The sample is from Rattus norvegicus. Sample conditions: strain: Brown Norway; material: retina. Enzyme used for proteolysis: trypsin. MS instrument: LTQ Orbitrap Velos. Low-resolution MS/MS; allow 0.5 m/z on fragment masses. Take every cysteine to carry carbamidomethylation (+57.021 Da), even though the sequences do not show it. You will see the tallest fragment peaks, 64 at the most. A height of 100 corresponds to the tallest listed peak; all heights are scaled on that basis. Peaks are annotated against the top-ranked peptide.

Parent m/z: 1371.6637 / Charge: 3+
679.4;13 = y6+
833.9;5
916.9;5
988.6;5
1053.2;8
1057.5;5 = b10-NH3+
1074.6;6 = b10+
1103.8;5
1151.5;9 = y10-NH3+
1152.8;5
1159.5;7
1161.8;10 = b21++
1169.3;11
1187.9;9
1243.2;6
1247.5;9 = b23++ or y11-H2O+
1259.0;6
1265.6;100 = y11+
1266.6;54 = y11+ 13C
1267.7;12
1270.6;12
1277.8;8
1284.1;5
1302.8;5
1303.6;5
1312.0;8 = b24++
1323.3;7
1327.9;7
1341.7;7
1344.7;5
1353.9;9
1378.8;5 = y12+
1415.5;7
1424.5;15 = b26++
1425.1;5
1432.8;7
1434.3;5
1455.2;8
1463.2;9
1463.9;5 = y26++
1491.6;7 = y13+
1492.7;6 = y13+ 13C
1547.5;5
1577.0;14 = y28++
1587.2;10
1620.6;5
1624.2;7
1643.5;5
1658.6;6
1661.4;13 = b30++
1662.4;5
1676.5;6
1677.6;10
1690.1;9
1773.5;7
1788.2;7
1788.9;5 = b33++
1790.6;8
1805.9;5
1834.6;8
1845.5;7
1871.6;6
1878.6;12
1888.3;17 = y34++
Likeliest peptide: SYSGPQIDILIDQGKDDEFLSN(deam)GQLLPDNFIAACTEK
Conf.: 65%
Alternatives: SYSGPQIDILIDQ(deam)GKDDEFLSNGQLLPDNFIAACTEK (confidence 10%); SYSGPQIDILIDQGKDDEFLSNGQ(deam)LLPDNFIAACTEK (confidence 10%); SYSGPQIDILIDQGKDDEFLSNGQLLPDNFIAACTEK with an M+1 precursor (confidence 10%)